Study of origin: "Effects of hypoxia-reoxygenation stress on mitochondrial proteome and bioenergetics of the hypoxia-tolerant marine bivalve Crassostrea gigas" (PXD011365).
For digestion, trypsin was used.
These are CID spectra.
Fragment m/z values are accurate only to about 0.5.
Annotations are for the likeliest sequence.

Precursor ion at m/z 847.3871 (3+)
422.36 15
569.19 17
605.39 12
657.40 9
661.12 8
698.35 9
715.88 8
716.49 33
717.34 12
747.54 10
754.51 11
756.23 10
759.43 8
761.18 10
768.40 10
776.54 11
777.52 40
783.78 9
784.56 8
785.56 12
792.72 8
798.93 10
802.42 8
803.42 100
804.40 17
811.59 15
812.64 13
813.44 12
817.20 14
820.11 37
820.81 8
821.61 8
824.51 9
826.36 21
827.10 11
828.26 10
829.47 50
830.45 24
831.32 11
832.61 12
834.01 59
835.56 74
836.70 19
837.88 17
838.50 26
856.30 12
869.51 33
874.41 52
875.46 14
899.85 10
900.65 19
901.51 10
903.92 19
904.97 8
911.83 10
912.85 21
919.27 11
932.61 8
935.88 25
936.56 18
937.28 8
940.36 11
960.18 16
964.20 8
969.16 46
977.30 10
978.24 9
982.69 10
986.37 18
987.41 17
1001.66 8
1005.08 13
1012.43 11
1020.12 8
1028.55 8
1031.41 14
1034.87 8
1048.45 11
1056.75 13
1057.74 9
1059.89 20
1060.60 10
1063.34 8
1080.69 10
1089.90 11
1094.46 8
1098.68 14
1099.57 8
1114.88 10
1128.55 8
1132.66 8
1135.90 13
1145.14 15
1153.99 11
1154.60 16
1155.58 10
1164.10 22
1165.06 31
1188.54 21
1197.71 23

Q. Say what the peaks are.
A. {"y4+": 422.36, "y5+": 569.19, "b6+": 661.12, "y6+": 716.49, "y6+ isotope": 717.34, "b13++": 777.52, "y7+": 803.42, "y7+ isotope": 804.40, "b14++": 834.01, "b15++": 869.51, "y8+": 874.41, "y8+ isotope": 875.46, "y17++": 969.16, "y18++": 1034.87, "b21++": 1197.71}

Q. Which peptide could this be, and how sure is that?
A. VLMEMGPEYKDMELASFM[+15.9949]STSK - almost certain, 99%

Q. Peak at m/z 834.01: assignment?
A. The peak at m/z 834.01 belongs to b14++, i.e. the first 14 residues (VLMEMGPEYKDMEL), charge 2+.

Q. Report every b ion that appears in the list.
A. b6, b13, b14, b15 and b21.

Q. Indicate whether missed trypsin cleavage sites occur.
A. It contains 1, located after K10.

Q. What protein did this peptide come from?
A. alanine transaminase (CGI_10016485, K1QAF3), residues 289 to 310 (other genes whose proteins hold it: 1).